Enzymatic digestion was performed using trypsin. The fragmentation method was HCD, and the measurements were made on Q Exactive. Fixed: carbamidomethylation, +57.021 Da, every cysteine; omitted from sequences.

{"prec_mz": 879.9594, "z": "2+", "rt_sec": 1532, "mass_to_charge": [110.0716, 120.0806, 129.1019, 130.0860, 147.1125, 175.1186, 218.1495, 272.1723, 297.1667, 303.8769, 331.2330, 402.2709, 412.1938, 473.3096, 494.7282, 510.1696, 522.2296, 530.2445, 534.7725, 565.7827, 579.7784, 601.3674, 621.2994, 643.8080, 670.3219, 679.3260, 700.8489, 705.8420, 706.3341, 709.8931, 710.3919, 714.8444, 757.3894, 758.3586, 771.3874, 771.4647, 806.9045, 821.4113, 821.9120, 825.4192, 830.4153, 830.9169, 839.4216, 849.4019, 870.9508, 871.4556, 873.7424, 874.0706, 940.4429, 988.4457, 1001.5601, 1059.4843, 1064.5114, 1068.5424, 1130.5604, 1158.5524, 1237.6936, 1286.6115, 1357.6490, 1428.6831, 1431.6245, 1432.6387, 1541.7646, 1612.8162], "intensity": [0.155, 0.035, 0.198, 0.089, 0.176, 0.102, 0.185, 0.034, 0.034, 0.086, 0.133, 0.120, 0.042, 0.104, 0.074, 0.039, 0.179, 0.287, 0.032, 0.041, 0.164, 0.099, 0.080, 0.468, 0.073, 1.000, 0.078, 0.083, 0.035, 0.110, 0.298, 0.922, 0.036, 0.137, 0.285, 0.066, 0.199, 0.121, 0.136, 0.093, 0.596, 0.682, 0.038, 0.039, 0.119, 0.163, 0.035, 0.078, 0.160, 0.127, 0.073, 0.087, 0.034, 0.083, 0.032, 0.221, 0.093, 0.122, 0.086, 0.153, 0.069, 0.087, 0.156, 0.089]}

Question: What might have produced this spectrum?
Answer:
* YRSDVHTEAVQAALAK, probability 99%

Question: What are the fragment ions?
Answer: 147.11 [y1], 218.15 [y2], 331.23 [y3], 402.27 [y4], 473.31 [y5], 601.37 [y6], 771.46 [y8], 1001.56 [y10], 1237.69 [y12], 522.23 [b4], 621.30 [b5], 758.36 [b6], 988.45 [b8], 494.73 [b8(2+)], 1059.48 [b9], 530.24 [b9(2+)], 1158.55 [b10], 579.78 [b10(2+)], 1286.61 [b11], 643.81 [b11(2+)], 1357.65 [b12], 679.33 [b12(2+)], 1428.68 [b13], 714.84 [b13(2+)], 1541.76 [b14], 771.39 [b14(2+)], 1612.82 [b15], 806.90 [b15(2+)], 129.10 [y1-18], 130.09 [y1-17], 670.32 [b12-18(2+)], 705.84 [b13-18(2+)], 706.33 [b13-17(2+)], 1130.56 [a10], 870.95 [precursor-18(2+)], 110.07 [immonium H], 871.46 [precursor-18(2+) 13C]

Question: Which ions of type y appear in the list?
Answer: y1, y2, y3, y4, y5, y6, y8, y10 and y12.

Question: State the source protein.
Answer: Disco-interacting protein 2 homolog C (DIP2C, Q9Y2E4), residues 87 to 102.